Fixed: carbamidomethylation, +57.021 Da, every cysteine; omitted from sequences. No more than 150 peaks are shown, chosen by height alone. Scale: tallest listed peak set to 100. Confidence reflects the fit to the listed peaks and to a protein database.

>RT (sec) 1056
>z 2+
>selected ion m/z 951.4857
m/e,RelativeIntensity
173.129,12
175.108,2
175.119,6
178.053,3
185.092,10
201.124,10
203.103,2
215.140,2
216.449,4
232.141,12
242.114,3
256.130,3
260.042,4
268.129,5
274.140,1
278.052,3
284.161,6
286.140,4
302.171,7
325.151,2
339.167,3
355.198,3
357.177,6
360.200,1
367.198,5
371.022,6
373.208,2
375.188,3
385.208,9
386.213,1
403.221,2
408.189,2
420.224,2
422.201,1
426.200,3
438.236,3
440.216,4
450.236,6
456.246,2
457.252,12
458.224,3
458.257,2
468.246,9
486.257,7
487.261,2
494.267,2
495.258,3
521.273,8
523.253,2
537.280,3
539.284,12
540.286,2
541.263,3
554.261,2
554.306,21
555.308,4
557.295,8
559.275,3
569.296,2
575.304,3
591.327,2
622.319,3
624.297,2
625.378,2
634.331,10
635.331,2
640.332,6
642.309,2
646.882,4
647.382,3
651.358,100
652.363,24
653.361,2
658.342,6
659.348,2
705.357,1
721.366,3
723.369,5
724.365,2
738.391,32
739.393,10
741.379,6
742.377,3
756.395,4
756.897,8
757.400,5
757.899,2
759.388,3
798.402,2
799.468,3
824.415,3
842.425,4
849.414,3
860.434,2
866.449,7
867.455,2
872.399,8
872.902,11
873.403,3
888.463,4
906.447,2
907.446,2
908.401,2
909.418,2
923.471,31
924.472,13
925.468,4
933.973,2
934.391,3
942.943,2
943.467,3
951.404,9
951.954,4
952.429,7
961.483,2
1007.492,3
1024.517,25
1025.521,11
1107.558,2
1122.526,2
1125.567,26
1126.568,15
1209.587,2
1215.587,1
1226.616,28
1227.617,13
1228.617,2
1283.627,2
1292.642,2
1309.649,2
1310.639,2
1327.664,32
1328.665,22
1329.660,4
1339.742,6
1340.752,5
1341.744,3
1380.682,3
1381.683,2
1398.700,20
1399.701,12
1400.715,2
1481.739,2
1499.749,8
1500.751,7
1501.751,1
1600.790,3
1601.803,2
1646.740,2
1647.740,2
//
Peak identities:
- y1 +R, 175.12
- y2 +G, 232.14
- y3 +Q, 360.20
- y4 +P, 457.25
- y5 +P, 554.31
- y6 +P, 651.36
- y7 +S, 738.39
- y8 +Q, 866.45
- y9 +G, 923.47
- y10 +T, 1024.52
- y11 +T, 1125.57
- y12 +T, 1226.62
- y13 +T, 1327.66
- y14 +A, 1398.70
- y15 +T, 1499.75
- y16 +T, 1600.79
- b2 +SL, 201.12
- b3 +T, 302.17
- b4 +T, 403.22
- b6 +TA, 575.30
- y5-NH3, 537.28
- y6-NH3, 634.33
- y7-NH3, 721.37
- y9-NH3, 906.45
- y10-NH3, 1007.49
- y11-H2O, 1107.56
- y12-NH3, 1209.59
- y13-H2O, 1309.65
- y13-NH3, 1310.64
- y14-H2O, 1380.68
- y15-H2O, 1481.74
- y15-H2O^2+, 741.38
- y17-H2O^2+, 842.43
- b3-H2O, 284.16
- b4-H2O, 385.21
- b5-H2O, 486.26
- b6-H2O, 557.30
- b7-H2O, 658.34
- b8-H2O, 759.39
- b9-H2O, 860.43
- b10-H2O, 961.48
- a2, 173.13
- int TT-CO, 175.11
- int SP, 185.09
- int TT, 203.10
- int LT, 215.14
- int TTA-H2O, 256.13
- int TTA, 274.14
- int TTTA, 375.19
- int PPPQ, 420.22
- b4-H2O isotope, 386.21
- y4 isotope, 458.26
- b5-H2O isotope, 487.26
- y5 isotope, 555.31
- y6-NH3 isotope, 635.33
- y6 isotope, 652.36
- y6 2nd isotope, 653.36
- b7-H2O isotope, 659.35
- y7 isotope, 739.39
- y8 isotope, 867.46
- y9-NH3 isotope, 907.45
- y9 isotope, 924.47
- y9 2nd isotope, 925.47
- y10 isotope, 1025.52
- y11 isotope, 1126.57
- y12 isotope, 1227.62
- y12 2nd isotope, 1228.62
- y13 isotope, 1328.67
- y13 2nd isotope, 1329.66
- y14-H2O isotope, 1381.68
- y14 isotope, 1399.70
- y14 2nd isotope, 1400.72
- y15 isotope, 1500.75
- y15 2nd isotope, 1501.75
- y16 isotope, 1601.80
ID: SLTTTATTTTGQSPPPQGR
Certainty: very strong, 99%
Modified residues: none
Molecular formula: C78H132N24O31
Theoretical neutral mass: 1900.9490 Da
Precursor mass error: +4.1 ppm
Backbone bonds with an ion: 17 of 18
Protein match: DNA polymerase III subunit gamma/tau (dnaX, A0A0S4KUG3)
Position in protein: 424-442
Species: Candidatus Nitrospira
Measured neutral mass: 1900.957 Da

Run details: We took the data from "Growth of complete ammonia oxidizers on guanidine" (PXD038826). Organism of origin: Candidatus Nitrospira inopinata. The digest was prepared with trypsin. How were the spectra acquired? On Q Exactive HF, using HCD.